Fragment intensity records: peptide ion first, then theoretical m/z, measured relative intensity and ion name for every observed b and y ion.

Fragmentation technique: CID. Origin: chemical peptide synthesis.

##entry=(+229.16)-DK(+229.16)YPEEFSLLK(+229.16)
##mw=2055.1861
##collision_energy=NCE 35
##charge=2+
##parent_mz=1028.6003
#ProductMz,RA,ion
345.197,4,b1
376.276,20,y1
489.360,12,y2
546.310,1,b5²⁺
602.444,6,y3
610.832,3,b6²⁺
684.366,3,b7²⁺
689.476,10,y4
702.455,18,b2
727.882,9,b8²⁺
784.424,10,b9²⁺
836.544,20,y5
840.966,12,b10²⁺
856.505,100,y10²⁺
865.518,37,b3
962.571,3,b4
965.587,16,y6
1091.614,13,b5
1094.630,2,y7
1191.682,46,y8
1220.656,19,b6
1354.746,14,y9
1367.725,7,b7
1454.757,5,b8
1567.841,14,b9
1680.925,19,b10
1712.004,9,y10
$$$$

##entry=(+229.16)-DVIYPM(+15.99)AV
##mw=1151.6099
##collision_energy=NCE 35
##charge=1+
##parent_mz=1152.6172
#ProductMz,RA,ion
345.197,6,b1
433.212,3,y4
444.266,14,b2
557.350,36,b3
596.275,4,y5
720.413,100,b4
817.466,3,b5
964.501,6,b6
1035.538,15,b7
$$$$

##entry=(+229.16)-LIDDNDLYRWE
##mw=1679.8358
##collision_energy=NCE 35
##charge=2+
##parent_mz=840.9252
#ProductMz,RA,ion
334.140,1,y2
343.254,36,b1
456.338,35,b2
490.241,3,y3
571.365,43,b3
613.260,1,y9²⁺
653.304,9,y4
669.802,2,y10²⁺
674.359,39,b9²⁺
686.392,47,b4
766.388,100,y5
767.399,84,b10²⁺
800.435,10,b5
881.415,3,y6
915.462,59,b6
995.458,48,y7
1028.546,12,b7
1110.485,42,y8
1191.609,8,b8
1225.512,32,y9
1338.596,35,y10
$$$$

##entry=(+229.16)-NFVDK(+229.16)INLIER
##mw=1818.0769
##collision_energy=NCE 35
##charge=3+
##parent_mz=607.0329
#ProductMz,RA,ion
344.213,6,b1
379.232,1,y6²⁺
491.282,7,b2
557.861,100,y7²⁺
588.363,2,b6²⁺
590.350,6,b3
615.374,4,y8²⁺
644.373,14,y5
645.385,4,b7²⁺
664.909,8,y9²⁺
705.377,64,b4
738.443,15,y10²⁺
757.457,9,y6
758.469,3,b9²⁺
822.990,9,b10²⁺
$$$$

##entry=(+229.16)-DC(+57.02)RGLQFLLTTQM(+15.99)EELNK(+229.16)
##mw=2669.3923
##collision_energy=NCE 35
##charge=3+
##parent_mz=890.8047
#ProductMz,RA,ion
345.197,38,b1
376.276,46,y1
480.250,15,b6²⁺
490.319,62,y2
505.228,8,b2
553.784,31,b7²⁺
603.403,62,y3
610.326,77,b8²⁺
619.318,15,y8²⁺
661.329,15,b3
666.868,100,b9²⁺
717.392,31,b10²⁺
718.350,46,b4
726.384,15,y10²⁺
732.445,69,y4
767.916,31,b11²⁺
831.434,69,b5
861.488,69,y5
905.463,15,b13²⁺
920.490,8,y13²⁺
959.493,23,b6
969.984,46,b14²⁺
1008.523,23,y6
1034.506,54,b15²⁺
1091.048,23,b16²⁺
1106.561,15,b7
1136.582,23,y7
1148.069,23,b17²⁺
1163.609,23,y17²⁺
1219.646,15,b8
1237.630,15,y8
1332.730,15,b9
1338.677,23,y9
1433.777,8,b10
$$$$

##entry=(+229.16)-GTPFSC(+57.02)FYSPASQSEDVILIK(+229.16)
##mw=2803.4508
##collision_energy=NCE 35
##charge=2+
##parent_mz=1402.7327
#ProductMz,RA,ion
489.360,18,y2
602.444,35,y3
632.361,13,b4
715.528,24,y4
716.416,8,y11²⁺
719.393,9,b5
808.459,1,y13²⁺
814.596,41,y5
879.423,16,b6
889.991,1,y14²⁺
929.623,16,y6
963.525,1,y15²⁺
1026.492,29,b7
1043.540,3,y16²⁺
1058.666,9,y7
1087.056,2,y17²⁺
1145.698,26,y8
1160.590,4,y18²⁺
1189.555,78,b8
1209.117,6,y19²⁺
1259.641,12,y20²⁺
1273.756,9,y9
1276.587,100,b9
1360.788,36,y10
1373.640,6,b10
1431.826,5,y11
1444.677,21,b11
1528.878,77,y12
1531.709,12,b12
1615.910,45,y13
1659.767,15,b13
1746.799,3,b14
1778.974,17,y14
1875.842,8,b15
1926.042,10,y15
1990.869,27,b16
$$$$

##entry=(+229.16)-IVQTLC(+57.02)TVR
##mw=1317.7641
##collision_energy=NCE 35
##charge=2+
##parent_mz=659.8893
#ProductMz,RA,ion
343.254,75,b1
375.235,6,y3
442.323,31,b2
488.766,19,y8²⁺
535.266,6,y4
570.381,38,b3
648.350,25,y5
671.429,19,b4
749.397,25,y6
784.513,31,b5
877.456,31,y7
944.544,25,b6
976.524,100,y8
1045.591,38,b7
1144.660,19,b8
$$$$

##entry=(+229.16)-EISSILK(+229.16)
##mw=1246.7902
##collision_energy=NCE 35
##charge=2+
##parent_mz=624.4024
#ProductMz,RA,ion
345.242,3,y4²⁺
359.213,88,b1
376.276,62,y1
445.300,8,y6²⁺
472.297,59,b2
489.360,74,y2
559.329,100,b3
602.444,87,y3
646.361,33,b4
689.476,44,y4
759.445,47,b5
776.508,100,y5
872.529,49,b6
889.592,76,y6
$$$$

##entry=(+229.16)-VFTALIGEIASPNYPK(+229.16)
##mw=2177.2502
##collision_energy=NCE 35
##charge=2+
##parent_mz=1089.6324
#ProductMz,RA,ion
329.239,4,b1
376.276,19,y1
473.328,33,y2
476.307,4,b2
577.355,6,b3
624.345,2,y9²⁺
636.392,9,y3
648.392,20,b4
652.856,3,y10²⁺
709.398,2,y11²⁺
750.435,2,y4
761.476,37,b5
765.940,2,y12²⁺
801.459,2,y13²⁺
847.488,51,y5
851.982,1,y14²⁺
874.560,46,b6
925.517,7,y15²⁺
931.581,13,b7
934.520,26,y6
1005.557,40,y7
1060.624,100,b8
1118.641,14,y8
1173.708,28,b9
1244.745,28,b10
1247.683,8,y9
1304.705,25,y10
1331.777,25,b11
1417.789,14,y11
1428.830,2,b12
1530.873,8,y12
1542.873,3,b13
1601.910,1,y13
1702.958,2,y14
1705.936,12,b14
1802.989,8,b15
1850.026,2,y15
$$$$

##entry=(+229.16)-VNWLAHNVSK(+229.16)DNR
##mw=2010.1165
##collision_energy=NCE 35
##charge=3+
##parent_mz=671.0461
#ProductMz,RA,ion
289.162,18,y2
329.239,3,b1
443.282,3,b2
474.277,3,y6²⁺
475.774,2,b6²⁺
531.299,3,y7²⁺
532.796,9,b7²⁺
582.330,5,b8²⁺
599.828,8,y8²⁺
625.846,4,b9²⁺
629.361,6,b3
635.347,8,y9²⁺
691.889,3,y10²⁺
742.445,7,b4
761.447,1,y4
784.928,2,y11²⁺
813.482,11,b5
841.950,11,y12²⁺
848.479,4,y5
861.988,100,b11²⁺
919.010,19,b12²⁺
947.547,2,y6
950.541,2,b6
1061.590,2,y7
1064.584,1,b7
1198.649,1,y8
$$$$

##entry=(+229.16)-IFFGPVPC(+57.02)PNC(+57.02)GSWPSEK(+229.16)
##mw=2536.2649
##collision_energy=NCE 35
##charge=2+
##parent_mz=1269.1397
#ProductMz,RA,ion
376.276,4,y1
490.323,17,b2
505.318,3,y2
592.350,3,y3
637.391,24,b3
689.403,59,y4
694.413,26,b4
695.835,11,y10²⁺
791.465,10,b5
824.376,18,y12²⁺
873.911,2,y13²⁺
875.482,16,y5
890.534,71,b6
922.437,2,y14²⁺
950.948,3,y15²⁺
962.514,6,y6
987.586,1,b7
1019.536,13,y7
1024.482,3,y16²⁺
1098.016,3,y17²⁺
1147.617,20,b8
1179.567,10,y8
1293.609,2,y9
1358.713,5,b10
1390.662,41,y10
1518.744,3,b11
1550.693,4,y11
1575.765,3,b12
1647.746,100,y12
1662.797,7,b13
1746.814,2,y13
1843.867,10,y14
1848.876,13,b14
1900.888,16,y15
$$$$

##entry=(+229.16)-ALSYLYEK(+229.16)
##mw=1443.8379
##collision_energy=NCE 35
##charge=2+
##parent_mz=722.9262
#ProductMz,RA,ion
301.207,45,b1
376.276,51,y1
414.291,46,b2
501.323,44,b3
505.318,38,y2
664.387,52,b4
668.382,80,y3
777.471,65,b5
781.466,63,y4
940.534,36,b6
944.529,54,y5
1031.561,100,y6
1069.577,61,b7
1144.645,55,y7
$$$$

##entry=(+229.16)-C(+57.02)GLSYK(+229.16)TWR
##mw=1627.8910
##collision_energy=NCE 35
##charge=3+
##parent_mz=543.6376
#ProductMz,RA,ion
175.119,19,y1
361.198,7,y2
390.201,11,b1
410.256,5,y4²⁺
447.222,14,b2
462.246,9,y3
491.787,11,y5²⁺
535.303,21,y6²⁺
560.306,12,b3
584.333,63,b6²⁺
591.845,5,y7²⁺
620.356,44,y8²⁺
634.857,100,b7²⁺
647.338,18,b4
727.897,86,b8²⁺
810.402,4,b5
819.504,4,y4
$$$$